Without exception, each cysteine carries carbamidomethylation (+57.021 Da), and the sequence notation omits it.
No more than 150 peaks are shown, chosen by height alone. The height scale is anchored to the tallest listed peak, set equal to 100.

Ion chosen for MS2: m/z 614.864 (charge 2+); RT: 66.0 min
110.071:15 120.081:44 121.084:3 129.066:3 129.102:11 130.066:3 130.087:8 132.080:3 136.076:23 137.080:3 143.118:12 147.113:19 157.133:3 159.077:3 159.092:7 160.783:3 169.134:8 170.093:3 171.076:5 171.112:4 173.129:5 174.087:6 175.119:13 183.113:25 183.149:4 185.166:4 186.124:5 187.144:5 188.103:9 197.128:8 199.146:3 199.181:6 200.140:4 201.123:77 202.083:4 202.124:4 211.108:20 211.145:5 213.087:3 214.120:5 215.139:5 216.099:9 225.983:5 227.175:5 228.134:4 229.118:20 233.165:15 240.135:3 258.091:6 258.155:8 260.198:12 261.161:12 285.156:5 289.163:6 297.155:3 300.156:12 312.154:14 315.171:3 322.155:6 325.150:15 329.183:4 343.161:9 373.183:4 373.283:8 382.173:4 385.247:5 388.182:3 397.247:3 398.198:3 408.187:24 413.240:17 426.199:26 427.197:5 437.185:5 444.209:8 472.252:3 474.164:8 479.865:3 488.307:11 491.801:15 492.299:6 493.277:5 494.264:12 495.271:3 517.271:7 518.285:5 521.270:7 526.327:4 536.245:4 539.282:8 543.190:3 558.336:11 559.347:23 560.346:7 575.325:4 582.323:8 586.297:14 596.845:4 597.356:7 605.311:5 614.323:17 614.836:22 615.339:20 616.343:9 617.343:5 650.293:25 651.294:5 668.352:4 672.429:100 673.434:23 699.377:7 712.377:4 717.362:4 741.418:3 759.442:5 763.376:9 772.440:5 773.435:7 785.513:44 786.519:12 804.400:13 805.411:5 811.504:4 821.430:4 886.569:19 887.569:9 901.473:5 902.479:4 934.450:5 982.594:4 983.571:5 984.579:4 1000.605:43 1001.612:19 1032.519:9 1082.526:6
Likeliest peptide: EVNTILADIIK - very strong
Mods: none
Calculated mass: 1227.7075 Da
Neutral mass: 1227.713 Da
Order not fixed by the main ion series: E1-V2
Ions assigned:
672.429 y6
201.123 a2
785.513 y7
1000.605 y9
426.199 b4-H2O
673.434 y6 13C
559.347 y5
229.118 b2
211.108 b2-H2O
886.569 y8
1001.612 y9 13C
147.113 y1
413.240 internal-ILAD
491.801 y9-H2O^2+
325.150 b3-H2O
260.198 y2
300.156 internal-LAD
786.519 y7 13C
488.307 y4
129.102 y1-H2O
216.099 internal-NT
887.569 y8 13C
188.103 internal-NT-CO
343.161 b3
539.282 b5-H2O
444.209 b4
130.087 y1-NH3
197.128 internal-TI-H2O
373.283 y3
560.346 y5 13C
492.299 y9-H2O^2+ 13C
199.181 internal-IL-CO
187.144 internal-TI-CO
215.139 internal-TI
186.124 internal-VN-CO
214.120 internal-VN
983.571 y9-NH3
227.175 internal-IL
984.579 y9-NH3 13C
329.183 internal-NTI
982.594 y9-H2O
315.171 a3
741.418 b7

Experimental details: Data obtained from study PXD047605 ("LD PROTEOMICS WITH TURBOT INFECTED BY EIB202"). Material from Scophthalmus maximus was analysed. Conditions of this sample: material: liver lipid droplets; time: 48 hours post-injection; treatment: PBS injection (control). Peptides were produced with trypsin as the protease. The mass spectrometer used was Q Exactive HF, with HCD as the fragmentation method.